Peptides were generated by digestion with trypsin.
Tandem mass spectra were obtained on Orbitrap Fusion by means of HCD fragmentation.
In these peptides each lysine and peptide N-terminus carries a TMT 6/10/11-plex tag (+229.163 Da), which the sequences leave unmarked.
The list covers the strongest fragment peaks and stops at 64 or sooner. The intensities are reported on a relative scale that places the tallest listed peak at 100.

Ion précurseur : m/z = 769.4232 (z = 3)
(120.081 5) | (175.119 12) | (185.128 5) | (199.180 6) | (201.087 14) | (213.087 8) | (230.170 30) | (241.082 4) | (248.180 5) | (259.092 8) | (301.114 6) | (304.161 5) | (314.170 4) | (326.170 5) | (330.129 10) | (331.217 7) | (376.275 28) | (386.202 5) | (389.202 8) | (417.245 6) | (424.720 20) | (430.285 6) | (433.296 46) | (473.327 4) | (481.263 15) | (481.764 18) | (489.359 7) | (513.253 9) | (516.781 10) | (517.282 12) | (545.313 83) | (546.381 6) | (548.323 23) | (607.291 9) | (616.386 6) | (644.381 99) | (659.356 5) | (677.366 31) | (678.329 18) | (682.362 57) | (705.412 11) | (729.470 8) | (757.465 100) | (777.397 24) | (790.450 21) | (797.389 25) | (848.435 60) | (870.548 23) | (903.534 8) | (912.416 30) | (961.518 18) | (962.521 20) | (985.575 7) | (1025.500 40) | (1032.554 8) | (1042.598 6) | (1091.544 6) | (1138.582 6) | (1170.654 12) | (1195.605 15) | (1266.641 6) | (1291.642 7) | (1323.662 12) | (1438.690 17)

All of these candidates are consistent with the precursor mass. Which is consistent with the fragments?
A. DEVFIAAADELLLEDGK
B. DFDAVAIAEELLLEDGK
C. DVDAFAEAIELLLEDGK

Candidate B, DFDAVAIAEELLLEDGK.

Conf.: very strong
Fragment matches: Imm-F (120.08) | intact tag (230.17) | int. IAE (314.17) | int. AEE (330.13) | y1 (376.28) | y2 (433.30) | y3 (548.32) | b3 (607.29) | y4-H2O (659.36) | y4 (677.37) | b4 (678.33) | b5 (777.40) | y5 (790.45) | b6 (848.44) | y6 (903.53) | b7 (961.52) | b7 13C (962.52) | b8 (1032.55)